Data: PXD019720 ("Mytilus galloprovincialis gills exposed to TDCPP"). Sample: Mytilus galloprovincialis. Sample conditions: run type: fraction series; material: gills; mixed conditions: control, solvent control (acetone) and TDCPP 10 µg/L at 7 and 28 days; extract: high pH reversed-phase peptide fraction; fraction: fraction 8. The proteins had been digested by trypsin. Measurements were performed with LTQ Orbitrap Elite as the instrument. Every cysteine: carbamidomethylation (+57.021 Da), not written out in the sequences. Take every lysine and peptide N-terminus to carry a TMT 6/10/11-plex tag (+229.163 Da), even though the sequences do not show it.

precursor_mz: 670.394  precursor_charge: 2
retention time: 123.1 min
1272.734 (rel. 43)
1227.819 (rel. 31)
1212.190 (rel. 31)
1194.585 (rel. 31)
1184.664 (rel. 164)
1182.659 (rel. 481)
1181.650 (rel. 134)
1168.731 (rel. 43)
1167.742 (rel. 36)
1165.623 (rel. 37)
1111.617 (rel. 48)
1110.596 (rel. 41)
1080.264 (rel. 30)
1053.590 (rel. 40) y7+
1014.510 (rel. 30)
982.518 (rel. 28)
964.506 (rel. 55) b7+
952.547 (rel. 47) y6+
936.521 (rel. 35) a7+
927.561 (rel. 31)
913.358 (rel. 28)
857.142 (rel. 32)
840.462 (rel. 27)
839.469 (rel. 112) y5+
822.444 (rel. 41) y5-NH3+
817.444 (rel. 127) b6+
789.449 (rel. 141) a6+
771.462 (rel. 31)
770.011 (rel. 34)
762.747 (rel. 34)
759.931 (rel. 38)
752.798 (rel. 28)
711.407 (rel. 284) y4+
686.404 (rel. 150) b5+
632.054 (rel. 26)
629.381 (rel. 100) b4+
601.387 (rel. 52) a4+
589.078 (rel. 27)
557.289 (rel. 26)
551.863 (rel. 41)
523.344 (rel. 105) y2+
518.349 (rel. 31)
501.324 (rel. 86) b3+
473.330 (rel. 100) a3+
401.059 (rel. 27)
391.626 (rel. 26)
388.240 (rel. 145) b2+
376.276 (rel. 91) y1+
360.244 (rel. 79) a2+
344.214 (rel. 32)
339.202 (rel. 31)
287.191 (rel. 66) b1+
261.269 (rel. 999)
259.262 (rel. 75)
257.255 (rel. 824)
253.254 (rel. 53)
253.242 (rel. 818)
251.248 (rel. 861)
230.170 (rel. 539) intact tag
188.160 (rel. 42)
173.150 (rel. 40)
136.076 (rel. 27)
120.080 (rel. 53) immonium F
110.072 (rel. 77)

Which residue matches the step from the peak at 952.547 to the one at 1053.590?
For a gap of 101.043, the match is threonine (T), with residue mass 101.048.

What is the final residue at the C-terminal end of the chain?
That is lysine (K).

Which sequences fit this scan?
GTLQGMFK
ID confidence: confident
Other contenders: none